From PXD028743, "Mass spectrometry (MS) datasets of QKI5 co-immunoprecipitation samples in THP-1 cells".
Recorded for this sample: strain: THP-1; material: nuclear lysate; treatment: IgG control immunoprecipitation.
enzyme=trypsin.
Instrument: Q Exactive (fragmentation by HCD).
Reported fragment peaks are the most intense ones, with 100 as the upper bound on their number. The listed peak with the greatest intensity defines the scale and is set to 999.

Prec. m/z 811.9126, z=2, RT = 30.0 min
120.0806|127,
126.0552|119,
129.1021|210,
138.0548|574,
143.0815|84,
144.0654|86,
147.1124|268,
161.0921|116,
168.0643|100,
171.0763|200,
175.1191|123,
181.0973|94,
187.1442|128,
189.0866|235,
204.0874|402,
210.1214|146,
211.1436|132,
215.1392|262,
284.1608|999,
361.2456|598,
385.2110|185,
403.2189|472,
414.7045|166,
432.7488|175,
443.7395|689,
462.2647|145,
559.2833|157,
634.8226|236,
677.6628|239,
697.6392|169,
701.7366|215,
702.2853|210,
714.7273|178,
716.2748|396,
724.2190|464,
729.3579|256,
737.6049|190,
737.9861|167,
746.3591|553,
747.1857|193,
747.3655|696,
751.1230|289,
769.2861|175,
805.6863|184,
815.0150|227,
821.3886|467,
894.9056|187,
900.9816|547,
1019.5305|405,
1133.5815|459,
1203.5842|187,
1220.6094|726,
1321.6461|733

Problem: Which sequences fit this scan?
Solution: STITSNTNENTVTLK, probability 0.99

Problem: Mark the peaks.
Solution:
129.1021  y1-H2O
147.1124  y1
161.0921  a2
171.0763  b2-H2O
189.0866  b2
284.1608  b3-H2O
361.2456  y3
385.2110  b4-H2O
403.2189  b4
1019.5305  y9
1133.5815  y10
1203.5842  y11-NH3
1220.6094  y11
1321.6461  y12

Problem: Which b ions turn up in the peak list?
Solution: b2 and b4.